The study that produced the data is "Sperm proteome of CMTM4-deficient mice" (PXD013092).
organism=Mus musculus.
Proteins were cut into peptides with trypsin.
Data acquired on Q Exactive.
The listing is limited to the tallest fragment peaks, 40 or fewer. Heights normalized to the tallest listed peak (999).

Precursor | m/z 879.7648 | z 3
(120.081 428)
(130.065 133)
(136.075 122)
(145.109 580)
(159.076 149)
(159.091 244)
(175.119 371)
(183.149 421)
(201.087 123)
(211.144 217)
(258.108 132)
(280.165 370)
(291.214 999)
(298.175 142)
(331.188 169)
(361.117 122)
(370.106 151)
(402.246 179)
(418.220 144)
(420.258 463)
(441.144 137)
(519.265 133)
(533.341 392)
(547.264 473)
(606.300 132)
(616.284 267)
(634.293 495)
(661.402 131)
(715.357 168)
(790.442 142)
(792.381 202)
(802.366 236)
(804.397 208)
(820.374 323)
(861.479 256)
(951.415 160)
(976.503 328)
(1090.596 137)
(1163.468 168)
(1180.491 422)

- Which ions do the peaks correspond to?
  {"y1 +K(itraq4)": 291.214, "y2 +E": 420.258, "y3 +L": 533.341, "y4 +Q": 661.402, "y5 +E": 790.442, "y6 +A": 861.479, "y7 +D": 976.503, "b1 +(itraq4)-W": 331.188, "b2 +S": 418.220, "b3 +E": 547.264, "b4 +S": 634.293, "b5 +W": 820.374, "b6 +M": 951.415, "b8 +ND": 1180.491, "y2-H2O": 402.246, "b4-H2O": 616.284, "b5-H2O": 802.366, "b8-NH3": 1163.468, "a3": 519.265, "a4": 606.300, "a5": 792.381, "internal-SA": 159.076, "internal-PL-CO": 183.149, "internal-AE": 201.087, "internal-PL": 211.144, "internal-EQ": 258.108, "internal-PLS-H2O": 280.165, "internal-PLS": 298.175, "internal-MND": 361.117, "W immonium": 159.091, "intact tag": 145.109}

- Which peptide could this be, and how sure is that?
  (itraq4)-WSESWMNDPLSAIDAEQLEK(itraq4) (0.99)